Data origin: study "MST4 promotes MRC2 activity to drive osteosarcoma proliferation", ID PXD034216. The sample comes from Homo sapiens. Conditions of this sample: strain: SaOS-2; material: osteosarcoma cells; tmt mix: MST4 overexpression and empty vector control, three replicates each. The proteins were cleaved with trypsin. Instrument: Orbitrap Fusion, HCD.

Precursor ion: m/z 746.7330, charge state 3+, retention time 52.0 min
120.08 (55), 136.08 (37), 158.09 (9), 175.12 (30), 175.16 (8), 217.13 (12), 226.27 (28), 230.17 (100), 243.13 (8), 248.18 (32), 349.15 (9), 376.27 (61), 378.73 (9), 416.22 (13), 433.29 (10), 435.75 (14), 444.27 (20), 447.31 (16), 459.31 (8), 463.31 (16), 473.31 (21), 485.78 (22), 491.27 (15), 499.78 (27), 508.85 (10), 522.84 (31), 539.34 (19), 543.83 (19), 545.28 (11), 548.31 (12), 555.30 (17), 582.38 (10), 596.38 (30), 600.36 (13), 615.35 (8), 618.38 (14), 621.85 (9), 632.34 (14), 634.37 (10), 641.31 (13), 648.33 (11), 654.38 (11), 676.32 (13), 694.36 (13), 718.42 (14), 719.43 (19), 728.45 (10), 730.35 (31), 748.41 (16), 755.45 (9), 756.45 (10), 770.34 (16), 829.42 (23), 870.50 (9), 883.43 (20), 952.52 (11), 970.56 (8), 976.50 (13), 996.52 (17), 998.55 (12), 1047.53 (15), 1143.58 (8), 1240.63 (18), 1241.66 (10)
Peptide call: [+229.1629]-RAVAENQPFLIEAMTYR
Chance of being right: 99%
Mods: a TMT 6/10/11-plex tag on the N-terminus; Elemental formula: C97[13C]4H161N26[15N]O28S; Monoisotopic mass: 2237.1830 Da; Cleavages seen: 9 of 16; Protein: 2-oxoisovalerate dehydrogenase subunit alpha, mitochondrial (BCKDHA, P12694); Taxon: Homo sapiens
Fragment ions: 120.08: Imm-F | 136.08: Imm-Y | 158.09: y1-NH3 | 175.12: y1 | 230.17: intact tag | 378.73: b5^2 | 435.75: b6^2 | 491.27: b7-NH3^2 | 499.78: b7^2 | 539.34: b3-NH3 | 548.31: b8^2 | 621.85: b9^2 | 641.31: y5 | 756.45: b5 | 770.34: y6 | 870.50: b6 | 883.43: y7 | 970.56: a7 | 996.52: y8 | 998.55: b7 | 1143.58: y9 | 1240.63: y10